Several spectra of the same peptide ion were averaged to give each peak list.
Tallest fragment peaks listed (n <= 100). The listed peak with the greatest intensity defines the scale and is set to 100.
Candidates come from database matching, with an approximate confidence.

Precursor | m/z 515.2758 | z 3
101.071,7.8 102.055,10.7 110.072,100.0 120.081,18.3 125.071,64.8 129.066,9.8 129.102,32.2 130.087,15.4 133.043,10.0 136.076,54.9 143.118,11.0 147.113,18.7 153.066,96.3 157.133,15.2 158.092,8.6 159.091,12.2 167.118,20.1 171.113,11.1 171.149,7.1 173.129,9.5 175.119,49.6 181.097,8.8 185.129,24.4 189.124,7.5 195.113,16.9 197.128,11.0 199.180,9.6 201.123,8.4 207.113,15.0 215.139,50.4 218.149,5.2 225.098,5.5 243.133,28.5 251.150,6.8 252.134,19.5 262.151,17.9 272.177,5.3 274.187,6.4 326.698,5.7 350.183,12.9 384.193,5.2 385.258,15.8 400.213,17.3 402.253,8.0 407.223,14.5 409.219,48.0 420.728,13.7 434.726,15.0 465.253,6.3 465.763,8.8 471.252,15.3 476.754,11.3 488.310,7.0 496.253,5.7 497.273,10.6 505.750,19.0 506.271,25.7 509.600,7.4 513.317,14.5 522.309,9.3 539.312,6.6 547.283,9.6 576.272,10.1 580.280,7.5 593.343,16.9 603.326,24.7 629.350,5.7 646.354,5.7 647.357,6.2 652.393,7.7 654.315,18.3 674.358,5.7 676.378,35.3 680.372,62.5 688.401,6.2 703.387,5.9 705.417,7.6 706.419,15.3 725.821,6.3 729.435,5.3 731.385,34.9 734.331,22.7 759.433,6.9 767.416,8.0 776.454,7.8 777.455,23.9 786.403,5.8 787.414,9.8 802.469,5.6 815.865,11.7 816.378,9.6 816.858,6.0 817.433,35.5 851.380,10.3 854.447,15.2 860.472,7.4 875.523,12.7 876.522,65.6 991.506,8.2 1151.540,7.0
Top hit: RAFLDAGHYQPLR
Match confidence: secure, 99%
Monoisotopic mass: 1542.8055 Da; Backbone bonds with an ion: 7 of 12; From protein: 23S rRNA (guanine(745)-N(1))-methyltransferase (rlmA, P36999); Residues: 59-71; Protein's organism: Escherichia coli; Order not fixed by the main ion series: R1-D5, P11-L12
Assigned peaks: 101.071 = imm(Q), 110.072 = imm(H), 120.081 = imm(F), 136.076 = imm(Y), 158.092 = y1-NH3, 175.119 = y1, 385.258 = y3, 407.223 = y6^2, 434.726 = b8^2, 471.252 = y8^2, 509.600 = p-NH3^3, 513.317 = y4, 603.326 = b5, 674.358 = b6, 676.378 = y5, 703.387 = a7, 731.385 = b7

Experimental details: The sample derives from Escherichia coli. The experiment used HCD for fragmentation.